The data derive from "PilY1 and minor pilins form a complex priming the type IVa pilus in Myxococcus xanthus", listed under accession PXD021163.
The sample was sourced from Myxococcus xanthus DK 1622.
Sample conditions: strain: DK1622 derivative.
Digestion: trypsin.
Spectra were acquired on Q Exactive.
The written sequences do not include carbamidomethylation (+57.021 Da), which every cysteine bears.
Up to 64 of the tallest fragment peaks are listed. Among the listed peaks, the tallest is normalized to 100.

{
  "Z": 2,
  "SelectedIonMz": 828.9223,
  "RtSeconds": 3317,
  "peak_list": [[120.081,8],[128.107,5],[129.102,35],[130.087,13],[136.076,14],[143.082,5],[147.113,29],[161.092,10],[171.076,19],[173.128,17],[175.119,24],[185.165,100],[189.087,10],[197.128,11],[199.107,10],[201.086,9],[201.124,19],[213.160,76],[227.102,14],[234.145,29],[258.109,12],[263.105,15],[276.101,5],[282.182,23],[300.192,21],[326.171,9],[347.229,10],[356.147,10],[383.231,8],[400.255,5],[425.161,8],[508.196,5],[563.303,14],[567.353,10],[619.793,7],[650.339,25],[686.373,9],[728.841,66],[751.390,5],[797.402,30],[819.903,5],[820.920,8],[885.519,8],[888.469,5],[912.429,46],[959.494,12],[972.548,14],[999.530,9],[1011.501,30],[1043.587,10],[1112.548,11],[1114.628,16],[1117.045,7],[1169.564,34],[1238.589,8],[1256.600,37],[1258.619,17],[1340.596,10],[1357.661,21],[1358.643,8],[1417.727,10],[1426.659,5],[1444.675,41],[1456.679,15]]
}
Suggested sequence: VLSTSGTVDFSSEISK
Probability: 0.99
Modified residues: none
Chemical formula: C71H117N17O28
Calculated monoisotopic mass: 1655.8254 Da
Mass error: +2.8 ppm
Explained intensity: 64%
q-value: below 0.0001
Source protein: Acetyl-coenzyme A carboxylase carboxyl transferase subunit alpha (accA, Q1D555)
Measured neutral mass: 1655.830 Da
Stretches of unproven order: V1-L2, S12-E13
Labelled peaks: imm F 120.081; y1-H2O 129.102; y1-NH3 130.087; y1 147.113; int(ST-CO) 161.092; int(ST-H2O) 171.076; int(LS-CO) 173.128; a2 185.165; int(ST) 189.087; int(LS) 201.124; b2 213.160; y2 234.145; b3-H2O 282.182; b3 300.192; y3 347.229; b4-H2O 383.231; y5 563.303; y12-H2O^2 619.793; y6 650.339; y7 797.402; y8 912.429; y9 1011.501; y10 1112.548; y11 1169.564; y12-H2O 1238.589; y12 1256.600; y13 1357.661; y14-H2O 1426.659; y14 1444.675